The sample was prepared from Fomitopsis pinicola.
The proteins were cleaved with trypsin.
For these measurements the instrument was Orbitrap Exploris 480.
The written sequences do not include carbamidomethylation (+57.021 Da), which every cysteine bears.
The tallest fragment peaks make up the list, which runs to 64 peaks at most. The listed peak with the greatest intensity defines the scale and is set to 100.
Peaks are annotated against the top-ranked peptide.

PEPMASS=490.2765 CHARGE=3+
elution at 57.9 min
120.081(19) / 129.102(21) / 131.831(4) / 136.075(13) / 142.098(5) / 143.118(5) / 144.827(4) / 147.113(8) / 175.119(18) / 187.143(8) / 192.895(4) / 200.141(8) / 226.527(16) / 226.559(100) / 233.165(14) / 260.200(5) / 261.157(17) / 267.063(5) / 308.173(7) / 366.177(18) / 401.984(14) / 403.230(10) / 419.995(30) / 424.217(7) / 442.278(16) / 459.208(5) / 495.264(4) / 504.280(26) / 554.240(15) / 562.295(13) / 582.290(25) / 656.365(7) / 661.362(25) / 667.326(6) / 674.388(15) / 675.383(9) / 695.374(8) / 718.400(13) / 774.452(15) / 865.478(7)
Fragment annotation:
147.113  y1
261.157  y2
424.217  y3
495.264  y4
582.290  y5
695.374  y6
366.177  b3
562.295  b5
661.362  b6
774.452  b7
129.102  y1-H2O
136.075  immonium Y
Candidates:
1. DIHPVVIISAYNK: 0.99
Modified residues: none | Chemical formula: C68H109N17O19 | Monoisotopic mass: 1467.8086 Da | Precursor mass error: -0.6 ppm | Explained intensity: 30% | Backbone bonds with an ion: 9 of 12 | Order not shown by the fragments: D1-H3, P4-V5
Probably mixed in: VAHMDIEGLTLDR [z=3] - y1 175.119, b3 308.173, y3 403.230, y4 504.280, b5 554.240, b6 667.326, y6 674.388